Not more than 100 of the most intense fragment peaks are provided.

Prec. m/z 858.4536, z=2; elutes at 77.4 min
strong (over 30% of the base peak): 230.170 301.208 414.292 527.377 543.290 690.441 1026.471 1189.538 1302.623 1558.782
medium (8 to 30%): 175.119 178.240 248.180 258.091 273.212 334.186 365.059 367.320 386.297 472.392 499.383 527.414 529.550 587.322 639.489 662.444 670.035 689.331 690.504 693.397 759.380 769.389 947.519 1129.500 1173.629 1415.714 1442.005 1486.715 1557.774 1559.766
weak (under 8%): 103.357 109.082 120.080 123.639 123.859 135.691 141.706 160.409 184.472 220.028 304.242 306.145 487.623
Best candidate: [TMT6plex]-AIIYPC[Carbamidomethyl]PEPAAER
P(correct): 99%
Chemical formula: C74[13C]4H123N18[15N]O22S; Precursor mass error: +0.6 ppm; Explained intensity: 71%; Bonds covered: 7 of 12; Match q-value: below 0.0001; Species: Felis catus
Assignments: y9 1026.471, b2 414.292, y10 1189.538, b3 527.377, b4 690.441, b1 301.208, y5 543.290, tag ion 230.170, y11 1302.623, y1 175.119, a1 273.212, b8 1173.629, a2 386.297, y7 769.389, y12 1415.714, b6 947.519, a4 662.444, internal PC[Carbamidomethyl] 258.091, a3 499.383

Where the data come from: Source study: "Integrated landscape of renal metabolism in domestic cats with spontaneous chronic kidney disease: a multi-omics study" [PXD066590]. The sample derives from Felis catus. Digested with trypsin. These spectra were measured on Orbitrap Fusion Lumos.